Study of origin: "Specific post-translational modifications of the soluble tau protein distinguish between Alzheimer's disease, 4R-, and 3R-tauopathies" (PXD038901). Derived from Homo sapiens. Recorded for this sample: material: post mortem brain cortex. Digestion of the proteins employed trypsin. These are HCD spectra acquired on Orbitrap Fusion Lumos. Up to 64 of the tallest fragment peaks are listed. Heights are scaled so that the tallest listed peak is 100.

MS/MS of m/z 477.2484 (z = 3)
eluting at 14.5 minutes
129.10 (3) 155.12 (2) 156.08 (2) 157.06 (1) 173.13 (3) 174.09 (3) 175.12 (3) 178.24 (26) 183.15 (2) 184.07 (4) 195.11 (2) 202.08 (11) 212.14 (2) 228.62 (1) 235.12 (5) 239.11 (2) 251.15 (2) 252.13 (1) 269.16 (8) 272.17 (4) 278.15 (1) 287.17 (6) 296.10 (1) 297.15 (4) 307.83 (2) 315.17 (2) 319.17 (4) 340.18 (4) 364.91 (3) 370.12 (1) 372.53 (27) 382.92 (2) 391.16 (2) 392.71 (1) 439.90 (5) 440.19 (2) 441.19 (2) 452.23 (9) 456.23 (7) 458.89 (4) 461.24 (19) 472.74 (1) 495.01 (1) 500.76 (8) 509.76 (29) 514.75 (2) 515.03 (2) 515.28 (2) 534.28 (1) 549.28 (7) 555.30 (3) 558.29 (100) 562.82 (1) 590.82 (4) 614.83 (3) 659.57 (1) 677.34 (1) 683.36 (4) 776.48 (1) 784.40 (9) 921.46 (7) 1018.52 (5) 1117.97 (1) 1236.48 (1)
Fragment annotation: y1 = 175.12, y3 = 319.17, y4 = 456.23, y4++ = 228.62, y5 = 555.30, y5++ = 278.15, y6 = 683.36, y7 = 784.40, y7++ = 392.71, y8 = 921.46, y8++ = 461.24, y9 = 1018.52, y9++ = 509.76, y10++ = 558.29, y11++ = 614.83, b3 = 202.08, b4 = 315.17, y8-H2O++ = 452.23, y9-H2O++ = 500.76, y10-H2O++ = 549.28, b3-H2O = 184.07, b4-H2O = 297.15, a3 = 174.09, a4 = 287.17, PP internal = 195.11, PH internal = 235.12, HT internal = 239.11
Match: GGSLPPHTQVHGSR 0.99
Modified residues: none; Explained intensity: 66%; Protein: Basement membrane-specific heparan sulfate proteoglycan core protein (HSPG2, P98160); Protein positions: 2088-2101; Taxon: Homo sapiens; Measured neutral mass: 1428.723 Da